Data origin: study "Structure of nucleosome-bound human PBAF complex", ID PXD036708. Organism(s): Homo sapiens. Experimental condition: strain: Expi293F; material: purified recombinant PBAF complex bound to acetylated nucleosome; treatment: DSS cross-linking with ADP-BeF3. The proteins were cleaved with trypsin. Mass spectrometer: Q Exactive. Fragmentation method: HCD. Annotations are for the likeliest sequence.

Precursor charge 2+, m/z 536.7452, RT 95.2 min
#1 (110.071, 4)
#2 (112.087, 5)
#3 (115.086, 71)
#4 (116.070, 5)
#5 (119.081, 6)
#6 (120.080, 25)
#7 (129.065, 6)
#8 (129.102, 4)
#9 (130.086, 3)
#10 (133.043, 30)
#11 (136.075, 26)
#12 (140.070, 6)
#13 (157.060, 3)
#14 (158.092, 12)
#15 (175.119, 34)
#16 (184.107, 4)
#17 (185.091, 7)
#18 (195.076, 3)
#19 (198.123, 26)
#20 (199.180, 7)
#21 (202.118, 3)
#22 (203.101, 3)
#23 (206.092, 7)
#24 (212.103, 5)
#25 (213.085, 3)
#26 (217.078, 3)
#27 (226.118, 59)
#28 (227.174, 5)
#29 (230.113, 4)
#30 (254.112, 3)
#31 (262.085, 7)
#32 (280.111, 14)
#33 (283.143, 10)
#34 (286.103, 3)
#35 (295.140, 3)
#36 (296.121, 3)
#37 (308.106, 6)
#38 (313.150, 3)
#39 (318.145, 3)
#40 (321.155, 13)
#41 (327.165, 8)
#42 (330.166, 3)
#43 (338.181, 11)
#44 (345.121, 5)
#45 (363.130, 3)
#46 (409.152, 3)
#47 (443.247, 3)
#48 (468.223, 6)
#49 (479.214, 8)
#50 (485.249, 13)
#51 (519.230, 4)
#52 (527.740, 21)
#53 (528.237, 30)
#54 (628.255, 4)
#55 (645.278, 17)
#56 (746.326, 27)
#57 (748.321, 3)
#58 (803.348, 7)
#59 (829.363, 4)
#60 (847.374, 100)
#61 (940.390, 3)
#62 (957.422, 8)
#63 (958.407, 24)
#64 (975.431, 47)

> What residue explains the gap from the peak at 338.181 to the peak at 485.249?
The residue matching the gap of 147.068 is phenylalanine (F), residue mass 147.068.

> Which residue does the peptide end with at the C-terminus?
R = arginine.

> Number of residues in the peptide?
Length: 8 residues.

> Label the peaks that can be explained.
y1 at 175.119 | y2 at 338.181 | y3 at 485.249 | y4 at 645.278 | y5 at 746.326 | y6 at 847.374 | y7 at 975.431 | b2 at 226.118 | b3 at 327.165 | y1-NH3 at 158.092 | y2-NH3 at 321.155 | y3-NH3 at 468.223 | y4-NH3 at 628.255 | y6-H2O at 829.363 | y7-H2O at 957.422 | y7-NH3 at 958.407 | y7-H2O++ at 479.214 | a2 at 198.123 | parent-H2O++ at 527.740 | parent-NH3++ at 528.237 | internal-TT-H2O at 185.091 | internal-QT-CO at 202.118 | internal-TT at 203.101 | internal-QT-H2O at 212.103 | internal-QT at 230.113 | internal-TC(cam) at 262.085 | internal-C(cam)F-CO at 280.111 | internal-C(cam)F at 308.106 | internal-TTC(cam)-H2O at 345.121 | internal-TTC(cam) at 363.130 | internal-TC(cam)F at 409.152 | R-NH3 immonium at 112.087 | F immonium at 120.080 | C(cam) immonium at 133.043 | Y immonium at 136.075

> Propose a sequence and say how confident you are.
PQTTC(cam)FYR
How sure: very strong
Alternative assignments: none in contention